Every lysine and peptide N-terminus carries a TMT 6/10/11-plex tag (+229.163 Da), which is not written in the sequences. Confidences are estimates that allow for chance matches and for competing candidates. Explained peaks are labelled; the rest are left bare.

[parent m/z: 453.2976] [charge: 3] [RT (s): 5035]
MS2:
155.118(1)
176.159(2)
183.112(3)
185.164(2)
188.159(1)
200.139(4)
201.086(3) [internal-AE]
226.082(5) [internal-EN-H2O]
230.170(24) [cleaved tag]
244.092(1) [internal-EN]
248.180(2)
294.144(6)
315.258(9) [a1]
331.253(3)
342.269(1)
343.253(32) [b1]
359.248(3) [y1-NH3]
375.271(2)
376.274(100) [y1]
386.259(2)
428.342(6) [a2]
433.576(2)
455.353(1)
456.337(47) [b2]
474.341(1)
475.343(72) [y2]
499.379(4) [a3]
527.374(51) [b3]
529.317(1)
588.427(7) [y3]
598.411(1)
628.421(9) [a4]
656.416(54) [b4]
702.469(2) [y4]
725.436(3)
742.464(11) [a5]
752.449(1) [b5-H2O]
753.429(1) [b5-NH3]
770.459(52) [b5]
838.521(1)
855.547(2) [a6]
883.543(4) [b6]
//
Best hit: LIAENLVK (99%)
Mods: only the fixed ones | Monoisotopic mass: 1356.8746 Da | Error: -2.7 ppm | Intensity explained: 93% | Bond coverage: 7 of 7 | Taxon: Drosophila melanogaster

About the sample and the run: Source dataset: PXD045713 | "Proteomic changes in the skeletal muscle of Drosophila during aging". The sample analysed here came from Drosophila melanogaster. Sample conditions: run type: fraction series; strain: w1118; material: thorax (skeletal muscle), male; mixed conditions: age 1 week and 8 weeks; fraction: 4. Peptides were produced with trypsin as the protease. Acquired on Orbitrap Fusion with HCD.